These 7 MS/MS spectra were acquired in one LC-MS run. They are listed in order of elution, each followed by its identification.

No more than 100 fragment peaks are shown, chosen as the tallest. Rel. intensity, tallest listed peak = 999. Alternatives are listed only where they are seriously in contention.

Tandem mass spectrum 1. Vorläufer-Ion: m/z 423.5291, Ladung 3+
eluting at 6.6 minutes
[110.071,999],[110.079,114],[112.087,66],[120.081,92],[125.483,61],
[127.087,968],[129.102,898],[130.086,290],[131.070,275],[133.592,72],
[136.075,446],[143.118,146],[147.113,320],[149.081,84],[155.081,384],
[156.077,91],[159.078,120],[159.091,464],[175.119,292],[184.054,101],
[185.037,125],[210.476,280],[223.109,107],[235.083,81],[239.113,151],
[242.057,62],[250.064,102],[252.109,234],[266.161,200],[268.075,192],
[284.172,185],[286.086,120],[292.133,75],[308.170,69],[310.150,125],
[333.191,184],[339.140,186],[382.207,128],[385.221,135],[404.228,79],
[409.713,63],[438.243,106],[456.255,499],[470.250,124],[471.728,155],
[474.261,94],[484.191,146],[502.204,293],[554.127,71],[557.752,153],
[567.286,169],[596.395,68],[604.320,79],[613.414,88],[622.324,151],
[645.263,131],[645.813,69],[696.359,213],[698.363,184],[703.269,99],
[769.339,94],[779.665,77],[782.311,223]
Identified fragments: 147.113 [y_1]; 333.191 [y_2]; 470.250 [y_3]; 471.728 [y_8(2+)]; 557.752 [y_10(2+)]; 155.081 [b_2]; 129.102 [y_1-H2O]; 130.086 [y_1-NH3]; 782.311 [b_9-NH3]; 127.087 [a_2]; 110.071 [H immonium]; 112.087 [R-NH3 immonium]; 159.091 [W immonium]
Best candidate: GPGDGGSRDHWK
Estimated probability: 0.90

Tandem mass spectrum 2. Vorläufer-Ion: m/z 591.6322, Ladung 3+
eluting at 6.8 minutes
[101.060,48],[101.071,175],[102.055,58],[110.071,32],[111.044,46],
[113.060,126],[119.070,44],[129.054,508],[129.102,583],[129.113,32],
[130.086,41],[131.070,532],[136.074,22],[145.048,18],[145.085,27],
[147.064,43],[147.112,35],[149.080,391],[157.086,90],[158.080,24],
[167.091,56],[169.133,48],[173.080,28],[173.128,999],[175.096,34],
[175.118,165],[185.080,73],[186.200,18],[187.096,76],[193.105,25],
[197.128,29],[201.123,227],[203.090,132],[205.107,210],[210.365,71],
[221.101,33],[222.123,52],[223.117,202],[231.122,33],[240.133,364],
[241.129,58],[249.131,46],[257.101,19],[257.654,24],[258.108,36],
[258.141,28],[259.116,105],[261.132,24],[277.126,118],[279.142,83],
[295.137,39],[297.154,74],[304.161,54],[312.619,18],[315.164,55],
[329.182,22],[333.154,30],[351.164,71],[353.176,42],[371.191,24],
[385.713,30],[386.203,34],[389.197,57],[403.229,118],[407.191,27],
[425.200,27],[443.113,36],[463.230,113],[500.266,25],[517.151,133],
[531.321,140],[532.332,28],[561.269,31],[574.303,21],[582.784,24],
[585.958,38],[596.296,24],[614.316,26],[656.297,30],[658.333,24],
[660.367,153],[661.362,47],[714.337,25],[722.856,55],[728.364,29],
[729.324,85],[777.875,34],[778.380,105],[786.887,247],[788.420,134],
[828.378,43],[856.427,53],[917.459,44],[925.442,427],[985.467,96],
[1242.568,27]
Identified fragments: 175.118 [y_1]; 304.161 [y_2]; 403.229 [y_3]; 531.321 [y_4]; 660.367 [y_5]; 788.420 [y_6]; 917.459 [y_7]; 658.333 [y_10(2+)]; 722.856 [y_11(2+)]; 786.887 [y_12(2+)]; 201.123 [b_2]; 329.182 [b_3]; 614.316 [b_5]; 728.364 [b_6]; 856.427 [b_7]; 985.467 [b_8]; 1242.568 [b_10]; 386.203 [y_3-NH3]; 257.654 [y_4-NH3(2+)]; 385.713 [y_6-H2O(2+)]; 714.337 [y_11-NH3(2+)]; 777.875 [y_12-H2O(2+)]; 778.380 [y_12-NH3(2+)]; 173.128 [a_2]; 585.958 [precursor-NH3(3+)]; 371.191 [int. LQE]; 101.071 [Q immonium]; 102.055 [E immonium]; 129.113 [R immonium]
Best candidate: SLQERNQEQEKVER
Estimated probability: 0.99

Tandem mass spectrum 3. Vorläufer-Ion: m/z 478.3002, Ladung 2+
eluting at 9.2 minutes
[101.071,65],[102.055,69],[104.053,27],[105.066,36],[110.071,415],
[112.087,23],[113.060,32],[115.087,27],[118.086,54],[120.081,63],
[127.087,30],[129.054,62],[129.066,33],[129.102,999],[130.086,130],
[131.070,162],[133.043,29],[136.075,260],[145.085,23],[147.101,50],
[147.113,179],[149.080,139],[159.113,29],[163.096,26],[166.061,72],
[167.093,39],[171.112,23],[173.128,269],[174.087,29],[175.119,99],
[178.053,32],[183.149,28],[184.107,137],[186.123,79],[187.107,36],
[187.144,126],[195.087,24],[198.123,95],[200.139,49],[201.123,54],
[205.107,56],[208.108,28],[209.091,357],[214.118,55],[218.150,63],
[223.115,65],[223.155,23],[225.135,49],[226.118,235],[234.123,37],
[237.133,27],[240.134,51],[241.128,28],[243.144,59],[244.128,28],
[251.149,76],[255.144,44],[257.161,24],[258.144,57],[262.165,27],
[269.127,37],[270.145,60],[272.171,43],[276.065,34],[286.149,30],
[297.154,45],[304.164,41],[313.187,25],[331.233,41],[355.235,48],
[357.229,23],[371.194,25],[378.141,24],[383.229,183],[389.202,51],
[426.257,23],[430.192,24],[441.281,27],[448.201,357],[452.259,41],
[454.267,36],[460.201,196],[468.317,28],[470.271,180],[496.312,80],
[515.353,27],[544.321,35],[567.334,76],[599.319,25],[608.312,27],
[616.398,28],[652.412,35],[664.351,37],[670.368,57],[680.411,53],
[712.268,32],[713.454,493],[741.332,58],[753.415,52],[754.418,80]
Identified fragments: 147.113 [y_1]; 218.150 [y_2]; 331.233 [y_3]; 515.353 [y_5]; 616.398 [y_6]; 713.454 [y_7]; 357.229 [y_7(2+)]; 243.144 [b_2]; 313.187 [b_6(2+)]; 129.102 [y_1-H2O]; 130.086 [y_1-NH3]; 200.139 [y_2-H2O]; 201.123 [y_2-NH3]; 225.135 [b_2-H2O]; 226.118 [b_2-NH3]
Best candidate: NKPTALIAK
Estimated probability: 0.99

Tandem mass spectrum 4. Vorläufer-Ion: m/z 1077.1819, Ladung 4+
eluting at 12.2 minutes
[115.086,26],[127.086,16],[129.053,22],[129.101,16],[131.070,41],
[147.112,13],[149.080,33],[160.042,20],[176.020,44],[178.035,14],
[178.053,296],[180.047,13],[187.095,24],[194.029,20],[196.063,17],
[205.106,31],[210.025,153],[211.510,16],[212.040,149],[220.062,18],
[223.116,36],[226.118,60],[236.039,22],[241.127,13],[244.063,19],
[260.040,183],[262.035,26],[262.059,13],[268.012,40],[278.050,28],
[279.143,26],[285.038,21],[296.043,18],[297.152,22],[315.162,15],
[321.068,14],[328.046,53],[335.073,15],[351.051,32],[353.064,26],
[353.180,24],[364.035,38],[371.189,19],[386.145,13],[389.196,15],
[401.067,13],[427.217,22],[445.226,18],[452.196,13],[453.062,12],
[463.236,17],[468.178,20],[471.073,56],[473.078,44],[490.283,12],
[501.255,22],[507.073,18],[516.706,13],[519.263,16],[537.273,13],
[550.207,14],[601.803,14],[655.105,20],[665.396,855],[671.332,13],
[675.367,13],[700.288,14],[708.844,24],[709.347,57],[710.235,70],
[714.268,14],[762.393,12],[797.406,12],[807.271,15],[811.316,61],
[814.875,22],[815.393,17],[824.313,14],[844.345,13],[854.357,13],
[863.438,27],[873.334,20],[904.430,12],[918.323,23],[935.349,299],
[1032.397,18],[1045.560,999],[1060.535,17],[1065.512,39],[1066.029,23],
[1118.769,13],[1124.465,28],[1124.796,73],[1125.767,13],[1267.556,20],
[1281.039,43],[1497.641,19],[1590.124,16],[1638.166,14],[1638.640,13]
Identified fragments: 147.112 [y_1]; 490.283 [y_4]; 675.367 [y_6]; 762.393 [y_7]; 863.438 [y_8]; 1065.512 [y_10]; 1267.556 [y_12]; 1497.641 [y_14]; 1281.039 [y_23(2+)]; 854.357 [y_23(3+)]; 1124.465 [y_30(3+)]; 550.207 [b_4]; 710.235 [b_5]; 935.349 [b_7]; 468.178 [b_7(2+)]; 1032.397 [b_8]; 516.706 [b_8(2+)]; 873.334 [b_14(2+)]; 129.101 [y_1-H2O]; 918.323 [b_7-NH3]; 1124.796 [y_30(3+) 13C]
Best candidate: KC[Carbamidomethyl]TC[Carbamidomethyl]C[Carbamidomethyl]PQPPPC[Carbamidomethyl]C[Carbamidomethyl]AQPTC[Carbamidomethyl]C[Carbamidomethyl]SSENKTESDSDTSGQTLEK
Estimated probability: 0.90

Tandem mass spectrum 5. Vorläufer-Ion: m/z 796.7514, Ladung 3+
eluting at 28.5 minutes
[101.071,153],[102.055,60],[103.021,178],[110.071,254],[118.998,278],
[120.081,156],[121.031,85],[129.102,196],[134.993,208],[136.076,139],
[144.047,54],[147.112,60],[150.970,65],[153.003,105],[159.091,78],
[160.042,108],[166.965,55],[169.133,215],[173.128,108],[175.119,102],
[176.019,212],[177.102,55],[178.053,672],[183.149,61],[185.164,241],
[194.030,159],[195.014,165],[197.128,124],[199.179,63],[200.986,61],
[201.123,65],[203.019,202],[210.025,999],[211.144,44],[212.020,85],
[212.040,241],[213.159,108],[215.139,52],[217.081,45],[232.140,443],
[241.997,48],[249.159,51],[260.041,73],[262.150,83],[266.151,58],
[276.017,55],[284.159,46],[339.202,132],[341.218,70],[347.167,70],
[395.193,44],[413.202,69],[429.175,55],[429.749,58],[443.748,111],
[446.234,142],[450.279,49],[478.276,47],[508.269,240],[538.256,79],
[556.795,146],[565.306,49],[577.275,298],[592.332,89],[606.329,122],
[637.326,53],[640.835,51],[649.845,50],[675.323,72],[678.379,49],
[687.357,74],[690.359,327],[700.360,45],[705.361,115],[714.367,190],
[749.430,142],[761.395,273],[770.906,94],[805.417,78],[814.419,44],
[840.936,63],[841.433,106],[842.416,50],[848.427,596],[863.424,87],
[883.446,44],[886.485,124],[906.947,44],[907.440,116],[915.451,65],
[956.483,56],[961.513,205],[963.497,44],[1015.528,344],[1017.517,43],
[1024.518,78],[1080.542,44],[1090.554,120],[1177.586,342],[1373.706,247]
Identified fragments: 175.119 [y_1]; 232.140 [y_2]; 347.167 [y_3]; 446.234 [y_4]; 577.275 [y_5]; 690.359 [y_6]; 761.395 [y_7]; 848.427 [y_8]; 961.513 [y_9]; 1090.554 [y_10]; 1177.586 [y_11]; 1373.706 [y_13]; 687.357 [y_13(2+)]; 1024.518 [y_19(2+)]; 213.159 [b_2]; 341.218 [b_3]; 478.276 [b_4]; 565.306 [b_5]; 749.430 [b_7]; 886.485 [b_8]; 443.748 [b_8(2+)]; 1015.528 [b_9]; 508.269 [b_9(2+)]; 556.795 [b_10(2+)]; 606.329 [b_11(2+)]; 649.845 [b_12(2+)]; 714.367 [b_13(2+)]; 770.906 [b_14(2+)]; 814.419 [b_15(2+)]; 640.835 [b_12-H2O(2+)]; 705.361 [b_13-H2O(2+)]; 805.417 [b_15-H2O(2+)]; 840.936 [b_16-H2O(2+)]; 841.433 [b_16-NH3(2+)]; 963.497 [b_18-NH3(2+)]; 185.164 [a_2]; 450.279 [a_4]; 169.133 [int. PV-CO]; 173.128 [int. SL-CO]; 197.128 [int. PV]; 201.123 [int. SL]; 217.081 [int. SE]; 266.151 [int. PVS-H2O]; 284.159 [int. PVS]; 413.202 [int. EPVS]; 101.071 [Q immonium]; 102.055 [E immonium]; 110.071 [H immonium]
Best candidate: VLQHSLAHEPVSELSALMVDGR
Estimated probability: 0.99

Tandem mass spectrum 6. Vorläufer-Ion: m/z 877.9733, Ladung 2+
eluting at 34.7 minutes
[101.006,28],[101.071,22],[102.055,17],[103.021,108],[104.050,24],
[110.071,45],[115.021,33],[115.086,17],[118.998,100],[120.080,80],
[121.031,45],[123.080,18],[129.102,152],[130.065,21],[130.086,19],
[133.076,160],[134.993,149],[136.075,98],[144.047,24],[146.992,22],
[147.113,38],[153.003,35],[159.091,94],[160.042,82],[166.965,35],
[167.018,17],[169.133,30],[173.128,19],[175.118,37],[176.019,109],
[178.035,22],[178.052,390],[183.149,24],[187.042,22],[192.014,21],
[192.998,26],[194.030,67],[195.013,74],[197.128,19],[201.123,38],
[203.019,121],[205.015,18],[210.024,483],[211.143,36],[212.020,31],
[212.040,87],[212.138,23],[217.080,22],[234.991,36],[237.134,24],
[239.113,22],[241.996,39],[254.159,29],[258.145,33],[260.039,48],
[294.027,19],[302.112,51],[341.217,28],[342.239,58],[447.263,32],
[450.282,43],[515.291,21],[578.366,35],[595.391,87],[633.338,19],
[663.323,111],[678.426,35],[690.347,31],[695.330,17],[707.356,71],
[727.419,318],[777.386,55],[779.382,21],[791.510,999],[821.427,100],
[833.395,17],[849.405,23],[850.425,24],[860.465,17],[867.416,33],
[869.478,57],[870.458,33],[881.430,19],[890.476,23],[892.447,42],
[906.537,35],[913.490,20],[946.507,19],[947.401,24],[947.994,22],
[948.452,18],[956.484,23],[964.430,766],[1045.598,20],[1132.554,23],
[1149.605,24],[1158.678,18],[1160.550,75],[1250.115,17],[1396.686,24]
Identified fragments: 342.239 [y_3]; 595.391 [y_5]; 791.510 [y_7]; 906.537 [y_8]; 727.419 [y_12(2+)]; 302.112 [b_2]; 849.405 [b_6]; 964.430 [b_7]; 1160.550 [b_9]; 707.356 [b_11(2+)]; 578.366 [y_5-NH3]; 947.401 [b_7-NH3]; 1396.686 [b_11-NH3]; 1132.554 [a_9]; 169.133 [int. PV-CO]; 183.149 [int. PL-CO]; 197.128 [int. PV]; 211.143 [int. PL]; 254.159 [int. PR]; 450.282 [int. PVPR]; 104.050 [M immonium]; 120.080 [F immonium]; 159.091 [W immonium]
Best candidate: WDMFLRDPVPRPLL
Estimated probability: 0.90

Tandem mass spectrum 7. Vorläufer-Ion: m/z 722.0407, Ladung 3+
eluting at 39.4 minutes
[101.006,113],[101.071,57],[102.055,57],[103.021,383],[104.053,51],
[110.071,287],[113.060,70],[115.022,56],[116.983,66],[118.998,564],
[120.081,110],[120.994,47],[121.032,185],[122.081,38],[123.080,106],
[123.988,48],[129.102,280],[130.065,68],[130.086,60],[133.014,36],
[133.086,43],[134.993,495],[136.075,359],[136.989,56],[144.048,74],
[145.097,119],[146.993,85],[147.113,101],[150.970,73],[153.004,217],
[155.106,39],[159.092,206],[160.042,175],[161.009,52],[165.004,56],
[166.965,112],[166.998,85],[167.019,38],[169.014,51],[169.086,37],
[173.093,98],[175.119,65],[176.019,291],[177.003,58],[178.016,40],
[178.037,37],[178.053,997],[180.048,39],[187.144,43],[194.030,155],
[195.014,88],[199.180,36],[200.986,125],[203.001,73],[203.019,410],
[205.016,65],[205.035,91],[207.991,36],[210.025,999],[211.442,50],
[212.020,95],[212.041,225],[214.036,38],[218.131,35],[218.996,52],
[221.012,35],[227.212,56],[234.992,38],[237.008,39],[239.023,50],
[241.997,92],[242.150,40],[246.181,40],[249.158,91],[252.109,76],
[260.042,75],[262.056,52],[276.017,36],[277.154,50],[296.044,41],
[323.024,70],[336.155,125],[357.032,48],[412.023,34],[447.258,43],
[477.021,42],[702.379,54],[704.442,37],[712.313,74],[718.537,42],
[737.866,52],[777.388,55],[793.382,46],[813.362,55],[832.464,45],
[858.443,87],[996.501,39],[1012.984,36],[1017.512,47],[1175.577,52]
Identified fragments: 147.113 [y_1]; 702.379 [y_6]; 1017.512 [y_8]; 1175.577 [y_10]; 737.866 [y_13(2+)]; 858.443 [y_15(2+)]; 996.501 [y_17(2+)]; 173.093 [b_2]; 336.155 [b_3]; 129.102 [y_1-H2O]; 130.086 [y_1-NH3]; 793.382 [y_14-NH3(2+)]; 145.097 [a_2]; 101.071 [Q immonium]; 102.055 [E immonium]; 136.075 [Y immonium]; 159.092 [W immonium]
Best candidate: TAYILQAVESAWEGVDRQK
Estimated probability: 0.90

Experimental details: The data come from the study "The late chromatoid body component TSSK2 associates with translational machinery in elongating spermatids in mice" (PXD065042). The sample was sourced from Mus musculus. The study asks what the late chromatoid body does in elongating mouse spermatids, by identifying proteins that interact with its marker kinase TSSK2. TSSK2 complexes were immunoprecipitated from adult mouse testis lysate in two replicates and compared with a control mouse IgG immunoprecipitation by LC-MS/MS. Sample conditions: strain: C57BL/6; material: testis lysate; treatment: anti-TSSK2 immunoprecipitation; extract: co-immunoprecipitation on Protein G beads. The digesting enzyme was trypsin. Tandem mass spectra were obtained on Q Exactive HF by means of HCD fragmentation.